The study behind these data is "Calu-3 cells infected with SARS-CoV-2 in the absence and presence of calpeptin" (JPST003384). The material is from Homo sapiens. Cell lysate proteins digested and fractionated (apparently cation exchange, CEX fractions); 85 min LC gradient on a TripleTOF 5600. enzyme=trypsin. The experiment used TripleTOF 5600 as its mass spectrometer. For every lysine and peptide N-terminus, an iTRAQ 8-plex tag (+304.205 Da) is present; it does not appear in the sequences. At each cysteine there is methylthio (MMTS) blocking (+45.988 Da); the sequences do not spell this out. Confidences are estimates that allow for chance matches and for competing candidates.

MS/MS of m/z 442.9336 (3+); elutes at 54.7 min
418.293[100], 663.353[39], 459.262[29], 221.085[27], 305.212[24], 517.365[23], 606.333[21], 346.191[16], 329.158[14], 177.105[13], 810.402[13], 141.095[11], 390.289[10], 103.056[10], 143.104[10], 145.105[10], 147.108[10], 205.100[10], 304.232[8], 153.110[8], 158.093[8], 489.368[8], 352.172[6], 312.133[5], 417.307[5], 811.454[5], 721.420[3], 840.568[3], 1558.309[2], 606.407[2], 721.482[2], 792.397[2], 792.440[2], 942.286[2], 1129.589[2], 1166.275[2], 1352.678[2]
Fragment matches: {"158.093": "y1-NH3", "305.212": "tag ion", "329.158": "y3-NH3", "418.293": "b1", "459.262": "y4", "489.368": "a2", "517.365": "b2", "606.333": "y5", "663.353": "y6"}
ID: LVFGFLNGR (confidence 0.99)
PTMs: only the fixed ones
Calculated mass: 1325.7763 Da
Error: +2.0 ppm
Explained intensity: 57%
Observed mass: 1325.779 Da
Stretches of unproven order: L6-R9